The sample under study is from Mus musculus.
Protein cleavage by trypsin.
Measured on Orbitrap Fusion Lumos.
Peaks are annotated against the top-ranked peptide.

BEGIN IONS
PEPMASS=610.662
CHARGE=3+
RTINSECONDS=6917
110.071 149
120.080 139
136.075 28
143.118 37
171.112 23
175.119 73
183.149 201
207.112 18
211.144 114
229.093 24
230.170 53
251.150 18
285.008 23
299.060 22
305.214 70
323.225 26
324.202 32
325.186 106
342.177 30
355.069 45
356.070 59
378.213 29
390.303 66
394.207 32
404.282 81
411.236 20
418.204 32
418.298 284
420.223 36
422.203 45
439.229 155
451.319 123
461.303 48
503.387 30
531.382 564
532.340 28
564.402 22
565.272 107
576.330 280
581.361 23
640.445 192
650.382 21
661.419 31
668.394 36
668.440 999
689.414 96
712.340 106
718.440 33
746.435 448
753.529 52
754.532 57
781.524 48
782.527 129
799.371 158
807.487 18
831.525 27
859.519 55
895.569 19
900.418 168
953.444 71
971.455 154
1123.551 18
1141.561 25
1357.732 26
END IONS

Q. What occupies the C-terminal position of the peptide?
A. Arginine, symbol R.

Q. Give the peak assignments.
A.
ion	m/z
immonium F	120.080
y1	175.119
intact tag	305.214
b1	404.282
y3	418.204
b2	461.303
y4	565.272
b3	576.330
a4	661.419
b4	689.414
y5	712.340
a5	718.440
b5	746.435
y6	799.371
a6	831.525
b6	859.519
y7	900.418
y8-18	953.444
y8	971.455
y10-18	1123.551
y10	1141.561

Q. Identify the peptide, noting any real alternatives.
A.
- (+304.21)-VGN(+0.98)LGLATSFFNER (firm, 99%)

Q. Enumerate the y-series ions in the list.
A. y1, y3, y4, y5, y6, y7, y8 and y10.

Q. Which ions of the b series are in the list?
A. b1, b2, b3, b4, b5 and b6.